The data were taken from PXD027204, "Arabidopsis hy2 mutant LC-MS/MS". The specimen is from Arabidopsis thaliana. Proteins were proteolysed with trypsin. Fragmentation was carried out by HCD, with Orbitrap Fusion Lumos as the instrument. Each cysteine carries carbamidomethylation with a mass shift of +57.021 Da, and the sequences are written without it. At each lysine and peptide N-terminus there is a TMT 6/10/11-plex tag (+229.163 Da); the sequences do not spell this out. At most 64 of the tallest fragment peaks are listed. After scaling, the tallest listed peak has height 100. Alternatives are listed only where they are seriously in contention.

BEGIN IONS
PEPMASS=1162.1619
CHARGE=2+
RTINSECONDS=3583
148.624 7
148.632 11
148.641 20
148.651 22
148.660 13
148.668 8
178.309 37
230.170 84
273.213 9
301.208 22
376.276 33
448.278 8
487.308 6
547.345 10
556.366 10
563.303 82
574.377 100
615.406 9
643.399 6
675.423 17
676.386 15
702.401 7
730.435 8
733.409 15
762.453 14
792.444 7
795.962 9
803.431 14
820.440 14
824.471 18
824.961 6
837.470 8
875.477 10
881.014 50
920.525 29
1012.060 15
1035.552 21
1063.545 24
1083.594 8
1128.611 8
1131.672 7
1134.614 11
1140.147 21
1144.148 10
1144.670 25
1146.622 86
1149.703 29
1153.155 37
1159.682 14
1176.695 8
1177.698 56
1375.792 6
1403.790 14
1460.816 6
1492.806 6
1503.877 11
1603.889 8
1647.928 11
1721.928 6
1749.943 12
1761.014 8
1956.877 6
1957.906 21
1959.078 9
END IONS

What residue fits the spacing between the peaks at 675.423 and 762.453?
The interval measures 87.030 and matches serine (S), residue mass 87.032.

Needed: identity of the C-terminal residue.
Lysine, written K.

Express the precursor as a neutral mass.
M = (m/z − 1.00728) × 2 = 2322.309 Da.

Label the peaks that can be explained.
230.17	whole tag
273.21	a1
301.21	b1
376.28	y1
448.28	b2
556.37	y3-H2O
563.30	b3
574.38	y3
615.41	int. LGSK
675.42	y4
676.39	b4
702.40	b9^2
733.41	b5
762.45	y5
792.44	a6
795.96	y11^2
820.44	b6
824.47	y12^2
875.48	b13^2
881.01	y13^2
920.53	y7
1012.06	y15^2
1128.61	y9-H2O
1146.62	y9
1149.70	a7
1153.16	p-H2O^2
1159.68	b7-H2O
1177.70	b7
1375.79	a9
1403.79	b9
1460.82	b10
1503.88	y10
1647.93	y12
1749.94	b13
1761.01	y13

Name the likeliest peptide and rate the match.
AFDLGSKPEGTSTPTK (very high, 99%)

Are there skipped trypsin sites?
There are none.

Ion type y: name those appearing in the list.
y1, y3, y4, y5, y7, y9, y10, y11, y12, y13 and y15.

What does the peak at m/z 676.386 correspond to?
The identity of the m/z 676.386 peak is b4: the first 4 residues (AFDL), charge 1+.

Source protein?
Uncharacterized protein At5g02240 (At5g02240, Q94EG6), residues 225 to 240; it is shared, with other genes numbering 4.